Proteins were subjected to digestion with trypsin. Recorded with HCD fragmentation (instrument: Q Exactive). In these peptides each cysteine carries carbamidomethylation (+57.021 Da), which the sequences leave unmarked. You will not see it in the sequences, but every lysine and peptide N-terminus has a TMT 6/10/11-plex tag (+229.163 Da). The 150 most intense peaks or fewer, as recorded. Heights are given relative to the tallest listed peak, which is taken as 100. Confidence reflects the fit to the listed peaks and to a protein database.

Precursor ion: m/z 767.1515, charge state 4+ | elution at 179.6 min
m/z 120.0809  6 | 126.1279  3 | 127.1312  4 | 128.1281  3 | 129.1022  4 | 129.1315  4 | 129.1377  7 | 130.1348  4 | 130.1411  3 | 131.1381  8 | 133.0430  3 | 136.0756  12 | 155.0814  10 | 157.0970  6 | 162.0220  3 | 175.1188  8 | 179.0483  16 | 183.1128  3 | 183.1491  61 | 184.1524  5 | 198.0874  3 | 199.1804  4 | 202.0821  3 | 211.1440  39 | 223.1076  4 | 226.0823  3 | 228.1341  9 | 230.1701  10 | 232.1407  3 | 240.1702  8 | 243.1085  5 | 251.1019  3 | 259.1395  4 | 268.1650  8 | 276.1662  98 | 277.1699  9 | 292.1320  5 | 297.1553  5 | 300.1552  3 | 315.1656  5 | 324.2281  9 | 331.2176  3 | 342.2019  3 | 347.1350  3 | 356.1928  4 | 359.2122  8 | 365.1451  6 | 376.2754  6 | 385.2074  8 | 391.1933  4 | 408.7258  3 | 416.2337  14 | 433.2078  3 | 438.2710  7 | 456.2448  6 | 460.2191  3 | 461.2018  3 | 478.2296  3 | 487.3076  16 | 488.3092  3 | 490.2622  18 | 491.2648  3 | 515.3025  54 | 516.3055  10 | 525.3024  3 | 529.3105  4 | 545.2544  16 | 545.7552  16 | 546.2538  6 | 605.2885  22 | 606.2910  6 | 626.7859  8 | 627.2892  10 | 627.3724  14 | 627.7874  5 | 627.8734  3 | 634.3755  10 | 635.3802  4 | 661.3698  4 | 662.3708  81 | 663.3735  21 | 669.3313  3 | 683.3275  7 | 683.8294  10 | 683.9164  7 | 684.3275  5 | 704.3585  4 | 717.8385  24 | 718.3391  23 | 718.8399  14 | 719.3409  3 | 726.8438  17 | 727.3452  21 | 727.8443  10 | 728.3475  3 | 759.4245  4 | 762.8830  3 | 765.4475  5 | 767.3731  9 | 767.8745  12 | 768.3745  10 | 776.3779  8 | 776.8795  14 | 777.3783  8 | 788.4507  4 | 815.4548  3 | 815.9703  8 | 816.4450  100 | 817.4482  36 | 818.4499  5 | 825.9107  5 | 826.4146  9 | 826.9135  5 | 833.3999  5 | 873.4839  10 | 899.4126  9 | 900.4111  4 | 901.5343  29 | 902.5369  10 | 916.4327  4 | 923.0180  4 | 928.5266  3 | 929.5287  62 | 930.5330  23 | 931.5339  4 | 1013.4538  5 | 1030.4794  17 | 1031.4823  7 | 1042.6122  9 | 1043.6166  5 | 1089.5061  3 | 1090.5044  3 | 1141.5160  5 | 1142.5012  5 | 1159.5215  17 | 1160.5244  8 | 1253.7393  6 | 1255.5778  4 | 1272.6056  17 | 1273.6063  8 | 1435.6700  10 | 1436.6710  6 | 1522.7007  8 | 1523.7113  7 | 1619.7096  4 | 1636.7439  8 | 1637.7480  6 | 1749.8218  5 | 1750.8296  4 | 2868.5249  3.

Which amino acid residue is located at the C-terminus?
R (arginine).

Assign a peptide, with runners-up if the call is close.
* EGVFPGLIPILNSYLENM(+15.99)EVDVDTR: near certain

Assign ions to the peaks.
175.1188: y1
276.1662: y2
391.1933: y3
490.2622: y4
605.2885: y5
704.3585: y6
833.3999: y7
359.2122: b1
416.2337: b2
515.3025: b3
662.3708: b4
759.4245: b5
816.4450: b6
929.5287: b7
1042.6122: b8
259.1395: y2-NH3
916.4327: y8-CH4SO
1030.4794: y9-CH4SO
1159.5215: y10-CH4SO
1272.6056: y11-CH4SO
1435.6700: y12-CH4SO
1522.7007: y13-CH4SO
1636.7439: y14-CH4SO
1749.8218: y15-CH4SO
331.2176: a1
487.3076: a3
634.3755: a4
788.4507: a6
901.5343: a7
129.1022: int. GV-CO
155.0814: int. PG
157.0970: int. GV
183.1491: int. IP-CO
202.0821: int. NS
211.1440: int. IP
223.1076: int. SY-CO
228.1341: int. LN
251.1019: int. SY
268.1650: int. PGL
297.1553: int. LNS-H2O
315.1656: int. LNS
324.2281: int. LIP
347.1350: int. NSY-H2O
365.1451: int. NSY
438.2710: int. PILN
478.2296: int. LNSY
525.3024: int. PILNS
120.0809: imm F
136.0756: imm Y
230.1701: intact tag
126.1279: reporter
127.1312: reporter
128.1281: reporter
129.1315: reporter
129.1377: reporter
130.1348: reporter
130.1411: reporter
131.1381: reporter
184.1524: int. IP-CO isotope
277.1699: y2 isotope
488.3092: a3 isotope
491.2648: y4 isotope
516.3055: b3 isotope
606.2910: y5 isotope
635.3802: a4 isotope
663.3735: b4 isotope
817.4482: b6 isotope
818.4499: b6 2nd isotope
902.5369: a7 isotope
930.5330: b7 isotope
931.5339: b7 2nd isotope
1031.4823: y9-CH4SO isotope
1043.6166: b8 isotope
1160.5244: y10-CH4SO isotope
1273.6063: y11-CH4SO isotope
1436.6710: y12-CH4SO isotope
1523.7113: y13-CH4SO isotope
1637.7480: y14-CH4SO isotope
1750.8296: y15-CH4SO isotope

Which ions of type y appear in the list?
y1, y2, y3, y4, y5, y6 and y7.

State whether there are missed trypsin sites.
None.

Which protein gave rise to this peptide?
Glutamate--cysteine ligase catalytic subunit (GCLC, P48506), residues 528 to 552.

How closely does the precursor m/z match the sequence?
By calculation the m/z is 767.1480, which means an error of +4.5 ppm.